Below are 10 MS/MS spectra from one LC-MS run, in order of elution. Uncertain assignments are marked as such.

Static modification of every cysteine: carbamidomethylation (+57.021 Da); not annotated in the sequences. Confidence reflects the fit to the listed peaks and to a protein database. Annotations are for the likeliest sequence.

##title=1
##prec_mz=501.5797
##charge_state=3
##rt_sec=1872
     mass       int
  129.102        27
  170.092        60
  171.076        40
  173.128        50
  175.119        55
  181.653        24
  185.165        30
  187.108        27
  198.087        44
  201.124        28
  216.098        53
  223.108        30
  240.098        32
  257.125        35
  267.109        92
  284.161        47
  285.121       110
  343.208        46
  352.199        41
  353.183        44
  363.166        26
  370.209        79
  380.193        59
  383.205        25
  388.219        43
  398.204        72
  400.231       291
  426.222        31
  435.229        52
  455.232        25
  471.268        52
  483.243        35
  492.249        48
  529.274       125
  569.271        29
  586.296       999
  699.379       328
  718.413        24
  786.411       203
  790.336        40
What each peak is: 175.12 = y_1 +R, 471.27 = y_4 +PQA
Best hit: MNSQNSQIQPQAR isolated at M+1 - speculative; alternatively QFDLDAGIGDAPQR - speculative
The fragments do not clearly separate these candidates.

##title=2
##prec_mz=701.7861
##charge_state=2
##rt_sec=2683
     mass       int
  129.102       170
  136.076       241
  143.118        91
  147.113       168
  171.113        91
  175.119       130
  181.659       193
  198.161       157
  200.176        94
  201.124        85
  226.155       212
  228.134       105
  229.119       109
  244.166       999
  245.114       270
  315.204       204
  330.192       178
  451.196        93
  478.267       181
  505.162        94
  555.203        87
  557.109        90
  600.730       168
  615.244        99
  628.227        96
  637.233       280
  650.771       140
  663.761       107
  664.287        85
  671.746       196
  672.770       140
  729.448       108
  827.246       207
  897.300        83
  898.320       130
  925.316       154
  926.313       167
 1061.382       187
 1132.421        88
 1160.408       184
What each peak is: 147.11 = y_1 +K, 244.17 = y_2 +P, 315.20 = y_3 +A, 478.27 = y_4 +Y, 171.11 = b_2 +VA, 228.13 = b_3 +G, 129.10 = y_1-18, 226.16 = y_2-18, 143.12 = a_2, 136.08 = imm(Y)
Best hit: VAGCDQAAVYAPK and an iron(III) ion in place of three protons (+52.911 Da), position not fixed by the fragments - good
Protein: 3-oxoacyl-[acyl-carrier-protein] synthase 1 (kasA, P9WQD9)
Organism: Mycobacterium tuberculosis

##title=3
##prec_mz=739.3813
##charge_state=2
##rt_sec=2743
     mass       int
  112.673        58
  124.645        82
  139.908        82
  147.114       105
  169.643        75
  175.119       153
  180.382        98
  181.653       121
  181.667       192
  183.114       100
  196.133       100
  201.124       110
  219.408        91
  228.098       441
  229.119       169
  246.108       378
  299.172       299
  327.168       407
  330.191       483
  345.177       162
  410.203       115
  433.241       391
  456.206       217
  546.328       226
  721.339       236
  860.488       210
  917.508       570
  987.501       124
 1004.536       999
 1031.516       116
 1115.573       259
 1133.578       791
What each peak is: 147.11 = y_1 +K, 433.24 = y_4 +NAT, 546.33 = y_5 +I, 860.49 = y_8 +SQV, 917.51 = y_9 +G, 1004.54 = y_10 +S, 1133.58 = y_11 +E, 246.11 = b_3 +SGT, 345.18 = b_4 +V, 987.50 = y_10-17, 1115.57 = y_11-18, 228.10 = b_3-18, 327.17 = b_4-18, 456.21 = b_5-18, 183.11 = int. TV-18, 201.12 = int. TV, 229.12 = int. VE, 299.17 = int. INA
Best hit: SGTVESGSQVINATK - firm
Protein: Elongation factor G (fusA, P9WNM7)
Organism: Mycobacterium tuberculosis

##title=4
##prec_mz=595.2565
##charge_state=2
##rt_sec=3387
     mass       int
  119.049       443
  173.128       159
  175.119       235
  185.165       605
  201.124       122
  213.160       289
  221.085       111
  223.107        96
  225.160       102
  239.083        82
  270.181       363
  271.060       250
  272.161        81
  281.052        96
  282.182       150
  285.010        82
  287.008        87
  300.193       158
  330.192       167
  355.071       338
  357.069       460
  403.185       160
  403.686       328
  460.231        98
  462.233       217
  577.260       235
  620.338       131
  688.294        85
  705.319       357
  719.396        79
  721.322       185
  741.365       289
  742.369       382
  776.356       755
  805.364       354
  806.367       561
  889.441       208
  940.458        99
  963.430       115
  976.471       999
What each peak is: nothing assigned
Best hit: unassigned

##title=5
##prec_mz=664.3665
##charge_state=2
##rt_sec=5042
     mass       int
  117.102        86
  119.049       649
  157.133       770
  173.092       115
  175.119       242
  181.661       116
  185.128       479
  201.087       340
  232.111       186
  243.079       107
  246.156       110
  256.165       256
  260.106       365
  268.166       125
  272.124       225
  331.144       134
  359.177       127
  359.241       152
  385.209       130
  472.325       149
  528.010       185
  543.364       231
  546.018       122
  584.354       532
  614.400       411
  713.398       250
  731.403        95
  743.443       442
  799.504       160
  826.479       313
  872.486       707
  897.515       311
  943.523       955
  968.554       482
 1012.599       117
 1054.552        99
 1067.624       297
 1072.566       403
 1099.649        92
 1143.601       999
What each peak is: 175.12 = y_1 +R, 246.16 = y_2 +A, 359.24 = y_3 +L, 472.33 = y_4 +L, 543.36 = y_5 +A, 614.40 = y_6 +A, 743.44 = y_7 +E, 872.49 = y_8 +E, 943.52 = y_9 +A, 1072.57 = y_10 +E, 1143.60 = y_11 +A, 185.13 = b_2 +AI, 256.17 = b_3 +A, 385.21 = b_4 +E, 1054.55 = y_10-18, 157.13 = a_2, 173.09 = int. AE-28, 201.09 = int. AE, 272.12 = int. AEA
Best hit: AIAEAEEAALLAR - firm
Protein: NADH-quinone oxidoreductase subunit B (nuoB, P9WJH1)
Organism: Mycobacterium tuberculosis

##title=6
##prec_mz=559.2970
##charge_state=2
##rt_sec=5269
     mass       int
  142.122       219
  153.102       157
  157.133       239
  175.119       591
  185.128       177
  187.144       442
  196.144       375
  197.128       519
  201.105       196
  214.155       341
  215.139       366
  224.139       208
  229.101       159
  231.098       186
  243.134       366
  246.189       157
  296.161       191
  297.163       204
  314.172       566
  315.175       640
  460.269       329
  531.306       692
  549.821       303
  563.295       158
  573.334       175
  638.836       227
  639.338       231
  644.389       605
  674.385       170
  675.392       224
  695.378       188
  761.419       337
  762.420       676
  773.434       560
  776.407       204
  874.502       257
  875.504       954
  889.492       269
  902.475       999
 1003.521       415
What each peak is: 175.12 = y_1 +R, 563.30 = y_5, 776.41 = y_7 +NV, 889.49 = y_8 +I, 229.10 = b_2 +PM, 201.11 = a_2
Best hit: PMINVFPSGR - fair

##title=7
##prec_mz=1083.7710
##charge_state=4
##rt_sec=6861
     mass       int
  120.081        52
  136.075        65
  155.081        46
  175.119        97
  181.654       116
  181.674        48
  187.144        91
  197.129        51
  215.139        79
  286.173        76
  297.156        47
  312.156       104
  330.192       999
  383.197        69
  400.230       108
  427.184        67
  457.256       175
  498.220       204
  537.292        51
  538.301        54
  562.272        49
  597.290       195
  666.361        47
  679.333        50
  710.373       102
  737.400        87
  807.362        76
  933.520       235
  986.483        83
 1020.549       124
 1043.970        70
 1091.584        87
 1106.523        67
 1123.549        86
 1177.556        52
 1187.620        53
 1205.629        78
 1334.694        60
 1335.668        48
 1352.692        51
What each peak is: 175.12 = y_1 +R, 400.23 = y_3 +PQ, 537.29 = y_4 +H, 986.48 = y_9, 1123.55 = y_10 +H, 562.27 = y_10(2+), 215.14 = b_2 +TL, 286.17 = b_3 +A, 1106.52 = y_10-17, 197.13 = b_2-18, 187.14 = a_2, 120.08 = imm(F), 136.08 = imm(Y), 538.30 = y_4 13C
Best hit: TLALVEAGVVNYELTDELDTVGPCDFDGTLHGGYTAHPQR isolated at M+1 - tentative

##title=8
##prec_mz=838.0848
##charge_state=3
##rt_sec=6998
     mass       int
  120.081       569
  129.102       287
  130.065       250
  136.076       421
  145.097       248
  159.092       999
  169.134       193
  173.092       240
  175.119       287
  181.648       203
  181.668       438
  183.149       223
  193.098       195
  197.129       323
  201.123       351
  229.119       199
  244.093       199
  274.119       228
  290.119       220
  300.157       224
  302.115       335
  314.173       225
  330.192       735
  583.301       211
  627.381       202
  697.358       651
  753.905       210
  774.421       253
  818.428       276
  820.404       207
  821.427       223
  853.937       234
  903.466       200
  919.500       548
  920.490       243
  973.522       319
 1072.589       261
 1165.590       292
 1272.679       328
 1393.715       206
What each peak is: 173.09 = b_2 +TA, 1165.59 = b_12, 583.30 = b_12(2+), 1393.72 = b_14 +ID, 697.36 = b_14(2+), 753.91 = b_15(2+) +I, 818.43 = b_16(2+) +E, 853.94 = b_17(2+) +A, 903.47 = b_18(2+) +V, 145.10 = a_2, 300.16 = int. EAV, 314.17 = int. IEA, 159.09 = imm(W)
Best hit: TASSQPRPPAATIDIEAVLTDWDG isolated at M+1 - good
Protein: Alpha-methylacyl-CoA racemase (mcr, O06543)
Organism: Mycobacterium tuberculosis

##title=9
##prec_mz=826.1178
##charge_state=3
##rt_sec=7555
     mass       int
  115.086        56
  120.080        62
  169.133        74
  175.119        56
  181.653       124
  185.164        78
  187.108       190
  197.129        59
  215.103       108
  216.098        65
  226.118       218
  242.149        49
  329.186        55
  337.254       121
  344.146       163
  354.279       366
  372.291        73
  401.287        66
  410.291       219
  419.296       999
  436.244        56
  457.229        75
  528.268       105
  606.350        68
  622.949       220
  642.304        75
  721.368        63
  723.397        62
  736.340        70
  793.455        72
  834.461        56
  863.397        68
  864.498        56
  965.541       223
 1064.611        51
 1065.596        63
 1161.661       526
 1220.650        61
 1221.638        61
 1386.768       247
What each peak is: 175.12 = y_1 +R, 793.46 = y_6, 864.50 = y_7 +A, 965.54 = y_8 +T, 1064.61 = y_9 +V, 1161.66 = y_10 +P, 1386.77 = y_12 +PQ, 215.10 = b_2 +DV, 344.15 = b_3 +E, 457.23 = b_4 +L, 528.27 = b_5 +A, 863.40 = b_8 +FMG, 187.11 = a_2, 120.08 = imm(F)
Best hit: DVELAFMGLIPQPVTATQLLYR isolated at M+1 - firm
Protein: Probable inactive lipase Rv1592c (Rv1592c, P9WK89)
Organism: Mycobacterium tuberculosis

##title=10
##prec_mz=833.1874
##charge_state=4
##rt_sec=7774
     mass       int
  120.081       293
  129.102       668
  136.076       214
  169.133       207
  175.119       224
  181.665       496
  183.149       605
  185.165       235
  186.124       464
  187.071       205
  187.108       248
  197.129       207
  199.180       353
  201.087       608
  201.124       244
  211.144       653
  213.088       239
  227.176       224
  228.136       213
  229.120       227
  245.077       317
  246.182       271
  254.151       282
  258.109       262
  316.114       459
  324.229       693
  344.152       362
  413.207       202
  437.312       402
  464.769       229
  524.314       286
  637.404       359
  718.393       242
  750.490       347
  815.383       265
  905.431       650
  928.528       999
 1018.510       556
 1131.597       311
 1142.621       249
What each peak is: 175.12 = y_1 +R, 718.39 = y_6, 928.53 = y_8 +PL, 464.77 = y_8(2+), 1142.62 = y_10 +DV
Best hit: LMAATLLAEGTSTITNCPDILDVPLMAEVLR isolated at M+1 - tentative

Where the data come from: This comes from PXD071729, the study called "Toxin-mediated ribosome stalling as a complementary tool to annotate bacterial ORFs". Sample species: Mycobacterium tuberculosis H37Rv. Peptides were produced with trypsin as the protease. Analysis was carried out on Orbitrap Eclipse.